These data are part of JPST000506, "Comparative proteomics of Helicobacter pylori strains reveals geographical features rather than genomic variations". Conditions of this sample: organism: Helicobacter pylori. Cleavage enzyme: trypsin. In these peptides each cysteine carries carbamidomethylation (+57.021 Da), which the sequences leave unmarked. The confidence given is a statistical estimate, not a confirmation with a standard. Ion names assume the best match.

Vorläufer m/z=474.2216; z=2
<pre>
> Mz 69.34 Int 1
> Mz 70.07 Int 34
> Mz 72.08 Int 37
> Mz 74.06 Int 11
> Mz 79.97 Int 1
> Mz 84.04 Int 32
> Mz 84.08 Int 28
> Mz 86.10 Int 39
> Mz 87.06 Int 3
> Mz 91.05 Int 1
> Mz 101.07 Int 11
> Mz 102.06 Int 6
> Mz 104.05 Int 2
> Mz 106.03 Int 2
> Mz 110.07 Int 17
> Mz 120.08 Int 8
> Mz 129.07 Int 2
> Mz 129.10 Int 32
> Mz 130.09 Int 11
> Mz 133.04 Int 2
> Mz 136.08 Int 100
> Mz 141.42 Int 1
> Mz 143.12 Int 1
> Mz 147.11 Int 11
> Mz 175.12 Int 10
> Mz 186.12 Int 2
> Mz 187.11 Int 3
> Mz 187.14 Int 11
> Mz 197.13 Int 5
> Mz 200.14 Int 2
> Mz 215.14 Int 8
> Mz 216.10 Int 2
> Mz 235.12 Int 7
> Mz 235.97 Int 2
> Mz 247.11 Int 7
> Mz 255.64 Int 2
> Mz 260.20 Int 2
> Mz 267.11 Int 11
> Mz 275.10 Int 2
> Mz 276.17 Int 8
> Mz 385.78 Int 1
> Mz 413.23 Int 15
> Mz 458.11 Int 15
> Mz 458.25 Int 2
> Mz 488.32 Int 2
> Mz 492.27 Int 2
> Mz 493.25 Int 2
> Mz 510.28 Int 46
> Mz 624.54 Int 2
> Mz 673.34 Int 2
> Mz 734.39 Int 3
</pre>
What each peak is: 70.07 (P immonium), 74.06 (T immonium), 84.04 (a(1)), 101.07 (Q immonium), 110.07 (H immonium), 136.08 (Y immonium), 175.12 (y(1)), 235.12 (internal-PH), 247.11 (a(2)), 255.64 (y(4)²⁺), 275.10 (b(2)), 276.17 (y(2)), 413.23 (y(3)), 492.27 (y(4)-H2O), 493.25 (y(4)-NH3), 510.28 (y(4)), 673.34 (y(5))
Rank 1: [Gln->pyro-Glu]-QYYPHTR - confident
Backbone bonds with an ion: 5 of 6 | Taxon: Helicobacter pylori | Order not shown by the fragments: Q1-Y2